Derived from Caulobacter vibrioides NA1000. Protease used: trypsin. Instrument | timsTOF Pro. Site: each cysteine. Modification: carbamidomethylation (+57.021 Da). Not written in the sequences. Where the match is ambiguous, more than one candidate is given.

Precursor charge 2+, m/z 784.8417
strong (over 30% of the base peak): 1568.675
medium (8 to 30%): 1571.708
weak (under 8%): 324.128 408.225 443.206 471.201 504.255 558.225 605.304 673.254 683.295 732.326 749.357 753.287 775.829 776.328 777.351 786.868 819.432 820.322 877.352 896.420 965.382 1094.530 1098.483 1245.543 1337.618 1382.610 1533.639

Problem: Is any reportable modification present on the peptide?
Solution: No, none to report.

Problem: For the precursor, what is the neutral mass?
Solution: 1567.669 Da [(m/z − 1.00728) × 2].

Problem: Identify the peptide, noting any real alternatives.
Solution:
  GEHFSDFGSTWNGK (prob. 0.99)

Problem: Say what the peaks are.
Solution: p at 1568.675; y12 at 1382.610; b3 at 324.128; b4 at 471.201; p-NH3(2+) at 776.328; p-H2O(2+) at 775.829; y7 at 749.357; a4 at 443.206; b6 at 673.254; y10 at 1098.483; b7 at 820.322; y11 at 1245.543; y12-NH3(2+) at 683.295; y7-NH3 at 732.326; y8 at 896.420; y4 at 504.255; y5 at 605.304; b5 at 558.225; b8 at 877.352

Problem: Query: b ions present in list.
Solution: b3, b4, b5, b6, b7 and b8.

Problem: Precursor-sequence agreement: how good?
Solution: The theoretical m/z is 784.8419, which gives an error of -0.2 ppm.